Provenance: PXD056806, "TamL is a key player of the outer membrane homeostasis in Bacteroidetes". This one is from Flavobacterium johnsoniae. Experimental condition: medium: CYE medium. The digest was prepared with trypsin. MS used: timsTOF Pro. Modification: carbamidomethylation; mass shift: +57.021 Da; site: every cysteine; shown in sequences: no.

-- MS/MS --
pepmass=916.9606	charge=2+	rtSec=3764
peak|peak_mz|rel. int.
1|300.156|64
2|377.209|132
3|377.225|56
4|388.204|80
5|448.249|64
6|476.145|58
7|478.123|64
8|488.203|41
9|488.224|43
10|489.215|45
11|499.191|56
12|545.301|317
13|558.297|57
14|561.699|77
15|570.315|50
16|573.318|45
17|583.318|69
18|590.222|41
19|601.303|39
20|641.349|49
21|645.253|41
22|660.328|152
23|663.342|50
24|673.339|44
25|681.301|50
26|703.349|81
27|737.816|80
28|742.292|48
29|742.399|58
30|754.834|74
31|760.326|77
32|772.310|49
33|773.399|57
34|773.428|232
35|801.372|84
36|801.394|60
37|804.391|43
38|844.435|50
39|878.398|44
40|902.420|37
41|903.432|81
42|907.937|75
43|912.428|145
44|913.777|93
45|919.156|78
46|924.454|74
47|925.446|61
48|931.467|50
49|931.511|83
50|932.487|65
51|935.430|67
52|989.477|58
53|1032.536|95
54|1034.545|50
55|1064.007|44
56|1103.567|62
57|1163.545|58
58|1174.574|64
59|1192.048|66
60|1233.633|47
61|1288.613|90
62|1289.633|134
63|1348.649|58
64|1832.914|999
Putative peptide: VLLCDEATSALDPATTR - secure, 99%
Chemical formula: C76H129N21O29S | Error: +4.4 ppm | Matched intensity: 29% | Measured neutral mass: 1831.907 Da | Residues whose order the peaks leave open: V1-D5, T15-R17
Matched peaks:
300.156,ALD internal
377.209,y3
448.249,y4
476.145,CDEA internal
545.301,y5
601.303,b5
660.328,y6
773.428,y7
801.372,b7
902.420,b8
907.937,precursor-18^2
931.467,y9
989.477,b9
1032.536,y10
1103.567,y11
1288.613,b12